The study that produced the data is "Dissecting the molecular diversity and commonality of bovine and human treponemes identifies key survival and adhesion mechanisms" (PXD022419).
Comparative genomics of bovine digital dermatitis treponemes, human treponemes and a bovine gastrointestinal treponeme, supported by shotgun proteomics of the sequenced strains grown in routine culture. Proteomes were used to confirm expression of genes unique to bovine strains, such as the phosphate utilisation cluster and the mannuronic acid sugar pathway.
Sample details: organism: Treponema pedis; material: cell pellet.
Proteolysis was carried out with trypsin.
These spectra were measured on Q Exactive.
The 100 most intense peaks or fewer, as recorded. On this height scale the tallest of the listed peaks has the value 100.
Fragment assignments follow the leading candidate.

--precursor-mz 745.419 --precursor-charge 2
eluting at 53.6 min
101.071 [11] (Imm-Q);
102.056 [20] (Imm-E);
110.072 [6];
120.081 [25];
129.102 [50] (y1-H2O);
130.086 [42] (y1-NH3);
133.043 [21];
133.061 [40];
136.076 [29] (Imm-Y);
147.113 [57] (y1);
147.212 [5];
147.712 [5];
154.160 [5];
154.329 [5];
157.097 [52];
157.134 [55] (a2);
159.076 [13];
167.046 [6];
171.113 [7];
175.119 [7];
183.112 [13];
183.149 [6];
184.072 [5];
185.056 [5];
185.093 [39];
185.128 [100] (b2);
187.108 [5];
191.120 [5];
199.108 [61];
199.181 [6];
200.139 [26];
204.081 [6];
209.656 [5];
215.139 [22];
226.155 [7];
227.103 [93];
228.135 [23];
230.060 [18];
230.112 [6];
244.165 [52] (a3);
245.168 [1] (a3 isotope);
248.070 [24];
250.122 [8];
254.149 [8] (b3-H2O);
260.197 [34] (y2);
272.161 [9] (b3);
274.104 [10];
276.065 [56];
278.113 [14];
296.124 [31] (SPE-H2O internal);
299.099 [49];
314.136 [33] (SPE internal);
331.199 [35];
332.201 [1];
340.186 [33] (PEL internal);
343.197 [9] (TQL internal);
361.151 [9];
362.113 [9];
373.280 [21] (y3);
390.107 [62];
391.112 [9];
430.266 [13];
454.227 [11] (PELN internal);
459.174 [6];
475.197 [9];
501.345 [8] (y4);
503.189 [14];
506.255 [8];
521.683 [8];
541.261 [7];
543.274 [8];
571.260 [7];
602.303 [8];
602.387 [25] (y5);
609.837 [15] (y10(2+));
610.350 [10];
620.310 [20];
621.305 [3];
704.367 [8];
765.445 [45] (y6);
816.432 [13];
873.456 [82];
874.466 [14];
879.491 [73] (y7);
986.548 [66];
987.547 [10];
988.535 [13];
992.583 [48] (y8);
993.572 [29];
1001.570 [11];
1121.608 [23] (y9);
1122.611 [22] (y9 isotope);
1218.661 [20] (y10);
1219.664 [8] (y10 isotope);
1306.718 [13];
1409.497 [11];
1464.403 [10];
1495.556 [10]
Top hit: IASPELNYTQLLK
Confidence: secure, 99%
Modifications: none | Calculated mass: 1488.8188 Da | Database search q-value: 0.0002 | Order taken from the database: I1-A2